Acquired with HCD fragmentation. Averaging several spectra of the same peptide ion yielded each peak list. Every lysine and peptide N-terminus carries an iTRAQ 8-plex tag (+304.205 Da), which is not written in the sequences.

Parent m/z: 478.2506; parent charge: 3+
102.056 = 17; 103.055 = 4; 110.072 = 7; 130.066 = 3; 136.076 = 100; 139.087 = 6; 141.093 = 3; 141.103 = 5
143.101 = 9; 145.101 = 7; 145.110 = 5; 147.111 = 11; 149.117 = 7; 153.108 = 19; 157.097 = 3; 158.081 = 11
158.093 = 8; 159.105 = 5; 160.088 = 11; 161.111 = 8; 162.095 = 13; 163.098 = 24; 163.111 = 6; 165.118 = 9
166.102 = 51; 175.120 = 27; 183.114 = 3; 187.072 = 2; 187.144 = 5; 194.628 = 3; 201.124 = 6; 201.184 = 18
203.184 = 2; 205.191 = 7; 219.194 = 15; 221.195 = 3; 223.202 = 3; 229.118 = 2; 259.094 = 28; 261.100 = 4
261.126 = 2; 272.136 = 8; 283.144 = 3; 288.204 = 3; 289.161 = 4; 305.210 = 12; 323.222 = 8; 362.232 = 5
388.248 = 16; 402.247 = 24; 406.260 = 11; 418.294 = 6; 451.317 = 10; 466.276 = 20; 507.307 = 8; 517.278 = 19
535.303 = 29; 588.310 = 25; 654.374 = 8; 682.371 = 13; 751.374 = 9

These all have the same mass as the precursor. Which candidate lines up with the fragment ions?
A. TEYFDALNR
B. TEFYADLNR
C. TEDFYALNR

B (TEFYADLNR).

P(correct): 0.99
Assignments: 175.120 y1, 289.161 y2, 402.247 y3, 517.278 y4, 588.310 y5, 751.374 y6, 406.260 b1, 535.303 b2, 682.371 b3, 158.093 y1-17, 272.136 y2-17, 507.307 a2, 654.374 a3, 187.072 int AD, 201.124 int DL-28, 229.118 int DL, 102.056 imm E, 136.076 imm Y, 305.210 whole tag